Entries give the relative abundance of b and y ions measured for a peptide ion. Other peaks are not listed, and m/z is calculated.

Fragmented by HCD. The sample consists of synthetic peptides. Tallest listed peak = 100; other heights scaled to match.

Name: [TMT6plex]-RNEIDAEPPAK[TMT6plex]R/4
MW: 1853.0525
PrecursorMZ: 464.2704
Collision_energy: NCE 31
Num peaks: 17
175.119 9 y1
193.639 1 b1++
250.661 3 b2++
315.182 11 b3++
371.724 2 b4++
399.263 100 y5++
429.238 34 b5++
463.785 4 y6++
499.303 19 y7++
529.277 80 b7++
556.817 21 y8++
560.654 11 b11+++
577.804 5 b8++
613.359 9 y9++
677.880 2 y10++
734.901 1 y11++
1057.548 2 b7

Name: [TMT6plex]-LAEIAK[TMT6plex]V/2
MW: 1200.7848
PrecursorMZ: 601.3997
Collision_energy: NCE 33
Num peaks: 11
343.254 79 b1
414.291 37 b2
475.344 20 y2
542.860 100 b6++
543.334 77 b3
546.381 48 y3
656.418 33 b4
659.465 41 y4
727.455 21 b5
788.508 28 y5
859.545 72 y6

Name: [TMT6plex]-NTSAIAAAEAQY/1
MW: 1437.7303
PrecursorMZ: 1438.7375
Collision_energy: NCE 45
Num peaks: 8
182.081 4 y1
344.213 61 b1
445.261 60 b2
532.293 100 b3
603.330 69 b4
716.414 23 b5
787.451 11 b6
858.488 2 b7

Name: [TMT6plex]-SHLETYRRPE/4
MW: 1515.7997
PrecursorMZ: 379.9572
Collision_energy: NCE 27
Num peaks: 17
227.634 23 b2++
245.113 7 y2
284.176 4 b3++
317.202 16 b1
348.698 5 b4++
355.189 3 y8+++
360.693 4 y5++
399.221 2 b5++
400.876 5 y9+++
401.214 9 y3
411.217 31 y6++
424.905 1 b8+++
454.261 62 b2
475.738 88 y7++
532.280 100 y8++
567.345 1 b3
600.810 4 y9++

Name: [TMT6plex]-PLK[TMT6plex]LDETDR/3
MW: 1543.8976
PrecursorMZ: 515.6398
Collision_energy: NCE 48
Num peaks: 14
175.119 100 y1
290.146 6 y2
327.223 2 b1
391.194 16 y3
399.286 17 b3++
440.307 11 b2
455.828 5 b4++
513.342 22 b5++
520.236 39 y4
553.306 1 y7++
577.863 3 b6++
635.263 6 y5
685.900 2 b8++
748.347 6 y6

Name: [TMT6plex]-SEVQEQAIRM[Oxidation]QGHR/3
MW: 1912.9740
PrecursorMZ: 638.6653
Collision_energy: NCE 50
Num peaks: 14
175.119 82 y1
312.178 8 y2
317.202 20 b1
369.199 11 y3
446.245 100 b2
497.258 12 y4
545.313 58 b3
635.851 2 b9++
673.372 42 b4
802.414 24 b5
913.478 2 y7
930.473 14 b6
1001.510 15 b7
1114.594 7 b8

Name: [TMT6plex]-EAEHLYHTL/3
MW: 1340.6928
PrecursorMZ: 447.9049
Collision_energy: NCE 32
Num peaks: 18
132.102 12 y1
233.150 26 y2
348.679 79 b4++
359.213 16 b1
370.208 9 y3
392.211 3 y6++
405.221 40 b5++
430.250 37 b2
486.753 15 b6++
533.272 6 y4
555.282 8 b7++
559.292 100 b3
605.806 2 b8++
646.356 5 y5
696.351 32 b4
783.415 2 y6
809.435 16 b5
972.499 15 b6

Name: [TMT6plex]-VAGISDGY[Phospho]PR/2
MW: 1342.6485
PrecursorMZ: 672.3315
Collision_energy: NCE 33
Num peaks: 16
175.119 10 y1
272.172 15 y2
329.239 44 b1
400.276 20 b2
457.297 12 b3
515.201 2 y3
570.381 17 b4
572.223 100 y4
687.250 5 y5
772.440 60 b6
774.282 12 y6
829.462 7 b7
887.366 3 y7
944.387 12 y8
1015.424 26 y9
1072.491 14 b8

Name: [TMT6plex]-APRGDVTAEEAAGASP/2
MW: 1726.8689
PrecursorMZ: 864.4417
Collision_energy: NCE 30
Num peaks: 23
116.071 12 y1
203.103 21 y2
301.207 4 b1
402.198 1 y5
554.361 1 b3
563.806 9 b9++
628.328 21 b10++
663.846 33 b11++
699.365 43 b12++
726.410 7 b5
727.875 85 b13++
763.394 99 b14++
806.910 100 b15++
825.478 1 b6
997.563 2 b8
1126.605 3 b9
1255.648 5 b10
1326.685 5 b11
1397.722 5 b12
1427.676 2 y15
1454.744 4 b13
1525.781 6 b14
1612.813 1 b15

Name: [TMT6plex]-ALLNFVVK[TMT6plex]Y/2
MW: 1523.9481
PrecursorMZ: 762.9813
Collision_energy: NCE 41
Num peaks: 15
301.207 98 b1
414.291 100 b2
527.375 54 b3
539.339 64 y2
638.407 56 y3
641.418 99 b4
672.444 6 b8++
737.476 29 y4
788.487 90 b5
884.544 25 y5
887.555 62 b6
986.624 27 b7
998.587 29 y6
1111.671 18 y7
1224.755 11 y8

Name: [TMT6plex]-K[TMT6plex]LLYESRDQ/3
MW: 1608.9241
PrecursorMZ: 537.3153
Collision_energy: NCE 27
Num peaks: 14
147.076 12 y1
262.103 5 y2
294.218 22 b1++
350.760 32 b2++
407.302 62 b3++
488.833 16 b4++
505.237 38 y4
553.355 100 b5++
596.871 9 b6++
634.279 7 y5
732.435 5 b8++
797.342 26 y6
910.427 9 y7
1023.511 7 y8